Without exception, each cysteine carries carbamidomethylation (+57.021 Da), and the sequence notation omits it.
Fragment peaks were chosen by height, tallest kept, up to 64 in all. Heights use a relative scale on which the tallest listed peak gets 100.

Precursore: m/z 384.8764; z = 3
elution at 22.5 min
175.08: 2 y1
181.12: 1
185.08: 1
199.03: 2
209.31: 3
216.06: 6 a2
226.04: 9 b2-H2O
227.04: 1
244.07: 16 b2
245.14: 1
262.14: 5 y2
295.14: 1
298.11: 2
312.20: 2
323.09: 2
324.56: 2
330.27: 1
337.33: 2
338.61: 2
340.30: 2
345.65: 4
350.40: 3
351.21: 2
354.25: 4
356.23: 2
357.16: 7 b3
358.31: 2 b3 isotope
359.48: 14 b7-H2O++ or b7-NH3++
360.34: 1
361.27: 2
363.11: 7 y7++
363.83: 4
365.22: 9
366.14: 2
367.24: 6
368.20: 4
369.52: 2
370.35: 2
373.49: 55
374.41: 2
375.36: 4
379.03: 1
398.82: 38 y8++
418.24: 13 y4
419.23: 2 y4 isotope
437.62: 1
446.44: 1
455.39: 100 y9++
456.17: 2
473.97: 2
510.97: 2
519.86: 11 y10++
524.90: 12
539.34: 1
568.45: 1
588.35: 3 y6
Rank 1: NEIAHGLGVSR
P(correct): 99%
Mods: none
Elemental formula: C48H81N17O16
Explained intensity: 60%
Bonds covered: 8 of 10
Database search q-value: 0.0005
Species: Mycobacterium tuberculosis
Precursor neutral mass: 1151.607 Da
Residues whose order the peaks leave open: G6-L7, G8-V9

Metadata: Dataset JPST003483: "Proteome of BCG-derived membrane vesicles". Source species: Mycobacterium tuberculosis variant bovis BCG. Vesicle proteins (10 µg) separated by 12% SDS-PAGE, Coomassie stained, 4 gel pieces per lane excised, reduced, alkylated, trypsin in-gel digested; nanoLC-MS/MS on Orbitrap Velos Pro with Advance UHPLC. Digestion of the proteins employed trypsin. The measurements were made on LTQ Orbitrap Velos Pro. Low-resolution MS/MS; allow 0.5 m/z on fragment masses.